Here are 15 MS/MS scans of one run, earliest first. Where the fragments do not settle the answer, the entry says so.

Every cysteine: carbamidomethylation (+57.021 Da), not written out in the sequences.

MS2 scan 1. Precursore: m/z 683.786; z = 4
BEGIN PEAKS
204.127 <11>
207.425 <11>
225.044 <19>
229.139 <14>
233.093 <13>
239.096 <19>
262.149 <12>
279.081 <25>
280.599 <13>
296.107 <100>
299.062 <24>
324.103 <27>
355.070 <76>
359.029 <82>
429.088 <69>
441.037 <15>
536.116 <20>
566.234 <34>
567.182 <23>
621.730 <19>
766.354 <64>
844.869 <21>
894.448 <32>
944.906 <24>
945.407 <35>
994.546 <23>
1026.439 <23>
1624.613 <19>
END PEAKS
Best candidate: CYENLYSNSCEECKKSIGCSSR via the M+1 peak
How sure: 90%
PTMs: only the fixed ones
Explained intensity: 43%
Backbone bonds with an ion: 8 of 21
Protein match: Four and a half LIM domains protein 2-like (LOC106574225, A0A1S3MQD0)
Protein's organism: Salmo salar
Neutral mass: 2731.115 Da (M+1 peak)
Matched peaks: [(262.15, "y2"), (296.11, "a2"), (324.10, "b2"), (566.23, "y5"), (567.18, "b4"), (766.35, "y7"), (894.45, "y8"), (944.91, "y16++"), (945.41, "y16++ M+1"), (1026.44, "y17++")]

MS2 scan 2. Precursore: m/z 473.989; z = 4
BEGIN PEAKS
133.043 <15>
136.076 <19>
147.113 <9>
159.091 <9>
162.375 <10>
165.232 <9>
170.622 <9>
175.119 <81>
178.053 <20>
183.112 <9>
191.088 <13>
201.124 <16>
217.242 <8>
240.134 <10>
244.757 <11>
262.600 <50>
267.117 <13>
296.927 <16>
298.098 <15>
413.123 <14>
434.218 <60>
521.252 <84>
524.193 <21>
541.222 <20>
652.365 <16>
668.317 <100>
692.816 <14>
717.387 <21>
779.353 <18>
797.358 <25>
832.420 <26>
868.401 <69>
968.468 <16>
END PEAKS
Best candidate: KCHDLAAKVAEFSCVR via the M+2 peak
How sure: 90%
PTMs: only the fixed ones
Explained intensity: 68%
Backbone bonds with an ion: 7 of 15
Neutral mass: 1891.927 Da (M+2 peak)
Matched peaks: [(133.04, "immonium C(cam)"), (175.12, "y1"), (262.60, "b4-NH3++"), (298.10, "int. CH"), (413.12, "int. CHD"), (434.22, "y3"), (521.25, "y4"), (524.19, "b4-NH3"), (541.22, "b4"), (668.32, "y5"), (779.35, "b7-NH3"), (797.36, "y6"), (868.40, "y7")]

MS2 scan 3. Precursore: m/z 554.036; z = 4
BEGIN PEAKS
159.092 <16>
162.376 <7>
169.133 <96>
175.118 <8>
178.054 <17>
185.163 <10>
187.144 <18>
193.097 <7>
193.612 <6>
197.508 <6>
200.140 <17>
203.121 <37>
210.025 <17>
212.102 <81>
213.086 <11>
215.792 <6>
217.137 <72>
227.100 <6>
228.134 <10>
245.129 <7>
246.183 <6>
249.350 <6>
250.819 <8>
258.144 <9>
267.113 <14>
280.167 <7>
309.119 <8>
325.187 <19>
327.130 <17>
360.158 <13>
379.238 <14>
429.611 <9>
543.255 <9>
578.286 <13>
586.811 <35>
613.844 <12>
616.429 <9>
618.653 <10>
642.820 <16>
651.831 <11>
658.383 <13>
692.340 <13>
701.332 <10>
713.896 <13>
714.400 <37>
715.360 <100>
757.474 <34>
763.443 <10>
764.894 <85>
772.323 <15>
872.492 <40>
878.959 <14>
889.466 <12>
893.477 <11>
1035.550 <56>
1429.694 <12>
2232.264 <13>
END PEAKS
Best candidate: IMDPNIVGAEHYDVARGVQK via the M+1 peak
How sure: 90%
PTMs: none
Explained intensity: 54%
Backbone bonds with an ion: 8 of 19
Neutral mass: 2212.115 Da (M+1 peak)
Matched peaks: [(200.14, "int. NI-CO"), (212.10, "int. PN"), (213.09, "int. DP"), (217.14, "a2"), (228.13, "int. NI"), (245.13, "b2"), (258.14, "y2-NH3"), (325.19, "int. PNI"), (327.13, "int. DPN"), (360.16, "b3"), (379.24, "y7++"), (586.81, "y10++"), (642.82, "y11-NH3++"), (715.36, "y13++"), (757.47, "y7"), (764.89, "y14++"), (872.49, "y8"), (1035.55, "y9"), (1429.69, "y13")]

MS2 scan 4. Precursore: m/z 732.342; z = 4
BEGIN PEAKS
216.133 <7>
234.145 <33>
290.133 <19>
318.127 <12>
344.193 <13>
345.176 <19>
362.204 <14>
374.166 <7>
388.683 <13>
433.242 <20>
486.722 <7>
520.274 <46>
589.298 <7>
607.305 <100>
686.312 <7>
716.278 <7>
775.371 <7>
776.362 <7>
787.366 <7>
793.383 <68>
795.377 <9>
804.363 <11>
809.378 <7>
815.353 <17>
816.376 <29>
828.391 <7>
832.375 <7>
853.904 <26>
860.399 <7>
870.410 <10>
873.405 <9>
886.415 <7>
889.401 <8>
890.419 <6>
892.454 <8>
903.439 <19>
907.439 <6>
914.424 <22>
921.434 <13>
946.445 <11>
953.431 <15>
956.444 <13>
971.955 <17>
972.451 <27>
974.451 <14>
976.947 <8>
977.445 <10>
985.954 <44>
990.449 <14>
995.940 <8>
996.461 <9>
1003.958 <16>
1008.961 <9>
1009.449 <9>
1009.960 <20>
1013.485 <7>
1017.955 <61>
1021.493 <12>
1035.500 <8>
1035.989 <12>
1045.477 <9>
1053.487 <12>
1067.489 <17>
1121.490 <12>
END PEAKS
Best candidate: GEPGGAGGVGPPGERGMPGMRGFPGSDGAAGGK via the M+2 peak
How sure: 30%
Other possibilities: anything else (confidence 70%)
Neutral mass: 2925.339 Da (M+2 peak)
Matched peaks: [(809.38, "b19++"), (816.38, "y10"), (903.44, "y19++"), (946.45, "y11-NH3"), (956.44, "y32+++"), (972.45, "b13-H2O"), (990.45, "b13"), (996.46, "y21++"), (1035.99, "y22-H2O++")]

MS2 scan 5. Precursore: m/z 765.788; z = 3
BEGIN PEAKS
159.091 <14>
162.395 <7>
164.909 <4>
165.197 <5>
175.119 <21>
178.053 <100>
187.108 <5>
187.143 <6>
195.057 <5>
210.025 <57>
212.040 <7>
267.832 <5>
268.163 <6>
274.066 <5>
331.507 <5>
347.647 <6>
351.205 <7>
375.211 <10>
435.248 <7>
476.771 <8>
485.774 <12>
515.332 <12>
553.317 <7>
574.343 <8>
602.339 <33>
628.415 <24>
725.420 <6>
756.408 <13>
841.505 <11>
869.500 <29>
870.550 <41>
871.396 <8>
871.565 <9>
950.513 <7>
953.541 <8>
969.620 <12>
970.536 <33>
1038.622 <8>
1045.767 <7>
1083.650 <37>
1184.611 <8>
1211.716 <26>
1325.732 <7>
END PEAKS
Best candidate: AFRNIPGITLQNVNKLNLLR via the M+1 peak
How sure: 99%
PTMs: none
Explained intensity: 55%
Backbone bonds with an ion: 12 of 19
Neutral mass: 2294.342 Da (M+1 peak)
Matched peaks: [(175.12, "y1"), (268.16, "int. IPG"), (375.21, "b3"), (435.25, "b8++"), (476.77, "b9-H2O++"), (485.77, "b9++"), (515.33, "y4"), (574.34, "a5"), (602.34, "b5"), (628.42, "y5"), (756.41, "b7"), (841.51, "a8"), (869.50, "b8"), (870.55, "y7"), (969.62, "y8"), (970.54, "b9"), (1038.62, "y18++"), (1083.65, "b10"), (1211.72, "y10"), (1325.73, "b12")]

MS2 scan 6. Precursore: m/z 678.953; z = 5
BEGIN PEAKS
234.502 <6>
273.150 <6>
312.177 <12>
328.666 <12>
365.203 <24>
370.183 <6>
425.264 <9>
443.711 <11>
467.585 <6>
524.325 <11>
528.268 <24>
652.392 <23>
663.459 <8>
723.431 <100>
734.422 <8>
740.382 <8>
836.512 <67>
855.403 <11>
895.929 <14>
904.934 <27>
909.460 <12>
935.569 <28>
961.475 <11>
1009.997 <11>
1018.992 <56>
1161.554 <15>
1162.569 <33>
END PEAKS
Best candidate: RAHYQTELETQGHGTVLDIDGMVIAQVLHR via the M+3 peak
How sure: 99%
PTMs: none
Explained intensity: 85%
Backbone bonds with an ion: 16 of 29
Neutral mass: 3389.729 Da (M+3 peak)
Matched peaks: [(312.18, "y2"), (328.67, "b5++"), (365.20, "b3"), (370.18, "b6-H2O++"), (425.26, "y3"), (443.71, "b7++"), (524.33, "y4"), (528.27, "b4"), (652.39, "y5"), (723.43, "y6"), (836.51, "y7"), (855.40, "b15++"), (895.93, "b16-H2O++"), (904.93, "b16++"), (935.57, "y8"), (961.48, "b17++"), (1010.00, "b18-H2O++"), (1018.99, "b18++"), (1161.55, "b21++")]

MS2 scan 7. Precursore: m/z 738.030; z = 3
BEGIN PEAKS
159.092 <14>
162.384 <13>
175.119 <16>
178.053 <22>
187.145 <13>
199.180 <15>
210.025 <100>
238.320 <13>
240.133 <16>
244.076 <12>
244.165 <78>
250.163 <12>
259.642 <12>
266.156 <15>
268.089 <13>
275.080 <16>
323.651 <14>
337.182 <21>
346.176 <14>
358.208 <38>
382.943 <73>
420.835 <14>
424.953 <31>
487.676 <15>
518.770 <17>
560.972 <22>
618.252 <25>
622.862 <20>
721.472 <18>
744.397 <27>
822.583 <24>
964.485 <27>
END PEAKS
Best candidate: NCTIELTNVTTGYCLINPK via the M+1 peak
How sure: 85%
Other possibilities: anything else (confidence 15%)
PTMs: only the fixed ones
Explained intensity: 27%
Backbone bonds with an ion: 6 of 18
Neutral mass: 2211.068 Da (M+1 peak)
Matched peaks: [(244.17, "y2"), (275.08, "b2"), (358.21, "y3"), (618.25, "b5"), (744.40, "y6"), (964.49, "y8")]

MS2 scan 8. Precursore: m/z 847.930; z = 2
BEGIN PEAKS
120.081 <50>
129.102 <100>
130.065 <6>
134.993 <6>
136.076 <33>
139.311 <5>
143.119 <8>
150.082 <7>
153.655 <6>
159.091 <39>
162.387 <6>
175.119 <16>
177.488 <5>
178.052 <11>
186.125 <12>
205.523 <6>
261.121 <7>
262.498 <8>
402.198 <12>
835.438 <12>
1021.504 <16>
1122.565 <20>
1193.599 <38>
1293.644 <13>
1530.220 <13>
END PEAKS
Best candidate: KGTDVATWISIMSER via the M+1 peak
How sure: 99%
PTMs: none
Explained intensity: 36%
Backbone bonds with an ion: 7 of 14
Protein match: Annexin (LOC106561857, A0ABM3CDB3)
Protein's organism: Salmo salar
Neutral mass: 1693.845 Da (M+1 peak)
Matched peaks: [(159.09, "immonium W"), (175.12, "y1"), (186.13, "b2"), (402.20, "b4"), (835.44, "y7"), (1021.50, "y8"), (1122.57, "y9"), (1193.60, "y10")]

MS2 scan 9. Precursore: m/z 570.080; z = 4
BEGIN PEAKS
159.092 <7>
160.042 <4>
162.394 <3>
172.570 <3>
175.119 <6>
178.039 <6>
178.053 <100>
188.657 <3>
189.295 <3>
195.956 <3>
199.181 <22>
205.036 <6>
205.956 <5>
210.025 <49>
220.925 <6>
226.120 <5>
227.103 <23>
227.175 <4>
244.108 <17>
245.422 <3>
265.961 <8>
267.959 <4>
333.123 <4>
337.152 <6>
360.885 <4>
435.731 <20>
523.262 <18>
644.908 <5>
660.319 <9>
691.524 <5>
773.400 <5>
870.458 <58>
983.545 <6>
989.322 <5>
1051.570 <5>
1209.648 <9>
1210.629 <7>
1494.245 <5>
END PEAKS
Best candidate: LLGWIQNKLPEIPIHNFSR via the M+2 peak
How sure: 85%
Other possibilities: anything else (confidence 15%)
PTMs: none
Explained intensity: 36%
Backbone bonds with an ion: 8 of 18
Protein match: Filamin-A isoform X1 (LOC100380643, A0A1S3LGS3)
Protein's organism: Salmo salar
Neutral mass: 2276.291 Da (M+2 peak)
Matched peaks: [(159.09, "immonium W"), (175.12, "y1"), (199.18, "a2"), (227.18, "b2"), (435.73, "y7++"), (523.26, "y4"), (660.32, "y5"), (773.40, "y6"), (870.46, "y7"), (983.55, "y8"), (1209.65, "y10")]

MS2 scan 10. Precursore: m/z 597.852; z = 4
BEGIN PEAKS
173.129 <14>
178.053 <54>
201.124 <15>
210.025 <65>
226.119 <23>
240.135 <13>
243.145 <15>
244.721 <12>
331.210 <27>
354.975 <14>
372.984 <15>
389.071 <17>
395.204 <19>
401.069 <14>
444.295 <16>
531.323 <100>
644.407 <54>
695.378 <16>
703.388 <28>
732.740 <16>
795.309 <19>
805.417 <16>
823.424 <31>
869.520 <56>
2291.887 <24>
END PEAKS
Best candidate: GIHSISIDLINKNIPQLSLVGR via the M+1 peak
How sure: 90%
PTMs: none
Explained intensity: 60%
Backbone bonds with an ion: 8 of 21
Neutral mass: 2387.379 Da (M+1 peak)
Matched peaks: [(173.13, "int. SI-CO"), (201.12, "int. SI"), (226.12, "int. PQ"), (243.15, "int. NK"), (331.21, "y3"), (395.20, "b4"), (444.30, "y4"), (531.32, "y5"), (644.41, "y6"), (703.39, "b13++"), (805.42, "b8-H2O"), (823.42, "b8"), (869.52, "y8")]

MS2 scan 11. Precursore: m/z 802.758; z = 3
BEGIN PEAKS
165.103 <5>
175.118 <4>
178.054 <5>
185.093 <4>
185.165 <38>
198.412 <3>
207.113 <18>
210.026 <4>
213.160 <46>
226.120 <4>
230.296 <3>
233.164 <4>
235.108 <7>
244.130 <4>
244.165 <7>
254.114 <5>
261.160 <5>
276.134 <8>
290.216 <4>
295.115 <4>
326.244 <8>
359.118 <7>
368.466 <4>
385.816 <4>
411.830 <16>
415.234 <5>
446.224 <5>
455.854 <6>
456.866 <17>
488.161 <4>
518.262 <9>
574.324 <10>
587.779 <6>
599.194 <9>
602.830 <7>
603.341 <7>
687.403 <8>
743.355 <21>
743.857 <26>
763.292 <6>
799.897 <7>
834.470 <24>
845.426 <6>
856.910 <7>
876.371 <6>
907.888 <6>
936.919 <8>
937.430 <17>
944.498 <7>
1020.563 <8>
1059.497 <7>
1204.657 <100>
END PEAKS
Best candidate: VLIFQEDNEIPSSVFIKDSPK via the M+1 peak
How sure: 95%
PTMs: none
Explained intensity: 54%
Backbone bonds with an ion: 9 of 20
Protein match: Caveolae-associated protein 2 (cavin2, A0A1S3PL20)
Protein's organism: Salmo salar
Neutral mass: 2405.252 Da (M+1 peak)
Matched peaks: [(185.09, "int. PS"), (185.17, "a2"), (213.16, "b2"), (233.16, "int. IF-CO"), (244.13, "int. KD"), (244.17, "y2"), (261.16, "int. IF"), (276.13, "int. FQ"), (326.24, "b3"), (359.12, "int. EDN"), (446.22, "y4"), (488.16, "int. EDNE"), (518.26, "int. IFQE"), (574.32, "y5"), (602.83, "y11++"), (687.40, "y6"), (834.47, "y7"), (1020.56, "y9"), (1204.66, "y11")]

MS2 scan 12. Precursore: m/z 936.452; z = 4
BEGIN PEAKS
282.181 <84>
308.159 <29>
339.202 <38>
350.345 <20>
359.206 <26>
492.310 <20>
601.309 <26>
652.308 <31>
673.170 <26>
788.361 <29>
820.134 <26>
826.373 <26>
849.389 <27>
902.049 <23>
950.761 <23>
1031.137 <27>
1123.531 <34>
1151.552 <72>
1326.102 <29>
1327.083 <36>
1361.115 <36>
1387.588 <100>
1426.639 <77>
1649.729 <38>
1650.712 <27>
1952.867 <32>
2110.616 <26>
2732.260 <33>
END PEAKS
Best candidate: EVPLPIAGIEAGMCGPDGVKVYVGSEYYHYESPR via the M+3 peak
How sure: 60%
Other possibilities: anything else (confidence 40%)
Neutral mass: 3741.779 Da (M+3 peak)
Matched peaks: [(282.18, "int. PIA"), (308.16, "b3-H2O"), (339.20, "int. PIAG"), (359.21, "y3"), (788.36, "y6"), (950.76, "y25+++"), (1031.14, "y28+++"), (1151.55, "y20++"), (1361.12, "y24++"), (1387.59, "y11"), (1649.73, "y13")]

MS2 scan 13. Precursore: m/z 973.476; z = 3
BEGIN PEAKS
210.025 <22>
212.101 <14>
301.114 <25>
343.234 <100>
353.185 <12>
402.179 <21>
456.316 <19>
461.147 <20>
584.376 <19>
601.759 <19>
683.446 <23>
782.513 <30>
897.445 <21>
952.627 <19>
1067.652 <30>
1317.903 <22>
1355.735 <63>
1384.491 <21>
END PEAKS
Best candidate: NGESWQLNSCTTAICQDGIVVQLPVK via the M+1 peak
How sure: 80%
Other possibilities: NGESWQLN(+0.98)SCTTAICQDGIVVQLPVK (confidence 5%); anything else (confidence 15%)
Either deamidation, or the instrument picked a heavier isotope.
Neutral mass: 2917.406 Da (M+1 peak)
Matched peaks for the leading candidate: [(301.11, "b3"), (343.23, "y3"), (402.18, "int. SWQ"), (456.32, "y4"), (461.15, "int. CQDG"), (584.38, "y5"), (683.45, "y6"), (782.51, "y7"), (952.63, "y9"), (1067.65, "y10"), (1355.74, "y12")]

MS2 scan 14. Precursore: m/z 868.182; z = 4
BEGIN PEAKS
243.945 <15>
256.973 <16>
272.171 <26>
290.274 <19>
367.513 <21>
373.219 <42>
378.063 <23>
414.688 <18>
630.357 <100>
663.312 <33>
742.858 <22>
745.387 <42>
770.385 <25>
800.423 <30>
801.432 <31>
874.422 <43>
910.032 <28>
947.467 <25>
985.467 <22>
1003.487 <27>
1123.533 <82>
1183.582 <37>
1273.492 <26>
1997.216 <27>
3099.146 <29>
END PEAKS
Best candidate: VGEPRGVSPEDMAQLVGKAVTEDVEEDGSITPR via the M+2 peak
How sure: 90%
PTMs: none
Explained intensity: 53%
Backbone bonds with an ion: 8 of 32
Neutral mass: 3468.699 Da (M+2 peak)
Matched peaks: [(272.17, "y2"), (373.22, "y3"), (630.36, "y6"), (663.31, "b13++"), (745.39, "y7"), (874.42, "y8"), (985.47, "y9-H2O"), (1123.53, "b11"), (1183.58, "b23++")]

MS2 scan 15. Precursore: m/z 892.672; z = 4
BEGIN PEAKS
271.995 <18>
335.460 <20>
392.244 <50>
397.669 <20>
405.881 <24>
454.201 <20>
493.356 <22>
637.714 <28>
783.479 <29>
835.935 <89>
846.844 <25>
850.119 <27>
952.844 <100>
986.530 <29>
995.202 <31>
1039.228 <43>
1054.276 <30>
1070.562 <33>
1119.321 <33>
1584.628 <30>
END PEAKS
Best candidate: QGM(+15.99)EPPTFTGWFQAWDPKMWETDPLERIR via the M+2 peak
How sure: 55%
Other possibilities: anything else (confidence 45%)
Neutral mass: 3566.659 Da (M+2 peak)
Matched peaks: [(392.24, "y6++"), (783.48, "y6"), (835.94, "y13++")]

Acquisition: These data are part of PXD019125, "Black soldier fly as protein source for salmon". Derived from Salmo salar. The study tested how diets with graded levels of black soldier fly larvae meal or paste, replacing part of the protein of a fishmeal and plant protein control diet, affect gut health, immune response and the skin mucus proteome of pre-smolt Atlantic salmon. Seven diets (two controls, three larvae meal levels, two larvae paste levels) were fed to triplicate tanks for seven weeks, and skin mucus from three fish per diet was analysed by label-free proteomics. Recorded for this sample: material: skin mucus; time: 7 weeks of feeding. Enzyme: trypsin. Acquisition details: instrument Q Exactive, fragmentation HCD.